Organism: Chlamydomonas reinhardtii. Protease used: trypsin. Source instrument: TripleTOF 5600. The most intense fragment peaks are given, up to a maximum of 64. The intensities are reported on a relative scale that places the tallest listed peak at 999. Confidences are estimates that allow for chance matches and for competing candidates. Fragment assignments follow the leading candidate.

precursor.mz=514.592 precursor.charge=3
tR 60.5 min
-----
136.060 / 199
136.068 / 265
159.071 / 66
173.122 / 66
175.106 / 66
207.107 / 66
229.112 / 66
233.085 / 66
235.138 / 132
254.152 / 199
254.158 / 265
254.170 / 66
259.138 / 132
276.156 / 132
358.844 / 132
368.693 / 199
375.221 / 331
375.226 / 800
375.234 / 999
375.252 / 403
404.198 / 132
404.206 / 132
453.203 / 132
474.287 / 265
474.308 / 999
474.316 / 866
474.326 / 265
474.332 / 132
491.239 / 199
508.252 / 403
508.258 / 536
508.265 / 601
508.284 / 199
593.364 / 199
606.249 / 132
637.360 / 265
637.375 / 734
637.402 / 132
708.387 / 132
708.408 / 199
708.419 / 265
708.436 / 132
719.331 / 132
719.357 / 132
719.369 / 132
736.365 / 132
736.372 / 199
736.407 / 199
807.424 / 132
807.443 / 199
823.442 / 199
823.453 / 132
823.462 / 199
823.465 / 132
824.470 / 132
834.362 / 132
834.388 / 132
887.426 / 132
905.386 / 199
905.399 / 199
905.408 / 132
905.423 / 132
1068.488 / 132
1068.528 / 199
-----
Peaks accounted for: 254.16 (b2); 259.14 (y2-NH3); 368.69 (b7-H3PO4++); 375.23 (y3); 404.21 (b8-H3PO4++); 453.20 (b8++); 474.31 (y4); 508.27 (b5-H3PO4); 606.25 (b5); 637.36 (y5); 708.41 (y6); 719.33 (b6); 736.37 (b7-H3PO4); 807.42 (b8-H3PO4); 823.44 (y7); 834.36 (b7); 905.39 (b8)
What it could be:
  RPAS(ph)NLDAYVVTR - 0.99
Mods: phosphorylation on S4
Elemental formula: C63H105N20O23P
Share of listed intensity explained: 33%
Bond coverage: 7 of 12
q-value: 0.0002
Neutral mass: 1540.754 Da
Order not fixed by the main ion series: R1-P2, A3-N5, V11-R13